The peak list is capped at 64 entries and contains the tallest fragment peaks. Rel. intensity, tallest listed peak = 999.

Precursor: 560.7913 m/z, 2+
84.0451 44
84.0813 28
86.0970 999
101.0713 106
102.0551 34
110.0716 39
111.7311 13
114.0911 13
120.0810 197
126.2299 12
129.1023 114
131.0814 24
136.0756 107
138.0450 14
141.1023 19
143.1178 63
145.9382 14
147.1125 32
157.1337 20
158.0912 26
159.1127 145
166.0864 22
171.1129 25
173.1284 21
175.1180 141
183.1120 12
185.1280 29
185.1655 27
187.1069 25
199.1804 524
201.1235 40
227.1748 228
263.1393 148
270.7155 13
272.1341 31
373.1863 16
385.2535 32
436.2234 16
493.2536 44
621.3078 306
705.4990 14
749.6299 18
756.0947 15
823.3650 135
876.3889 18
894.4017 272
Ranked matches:
#1 LLASDGAGFNR (confidence 99%)
Molecular formula: C48H77N15O16
Matched intensity: 71%
Cleavages seen: 6 of 10
Explained peaks: immonium L/I (86.0970), immonium F (120.0810), int LA-CO (157.1337), y1-NH3 (158.0912), y1 (175.1180), int LA (185.1280), a2 (199.1804), b2 (227.1748), y2-NH3 (272.1341), y3 (436.2234), y4 (493.2536), y6 (621.3078), y8 (823.3650), y9-H2O (876.3889), y9 (894.4017)

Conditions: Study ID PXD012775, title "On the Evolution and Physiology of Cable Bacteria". The sample was sourced from Candidatus Electronema. Sample conditions: material: freshwater sediment enrichment lysate. The digestion used trypsin. Mass spectrometer used: Q Exactive. Where isotope peaks gave a fragment's charge, it was converted to its singly charged m/z.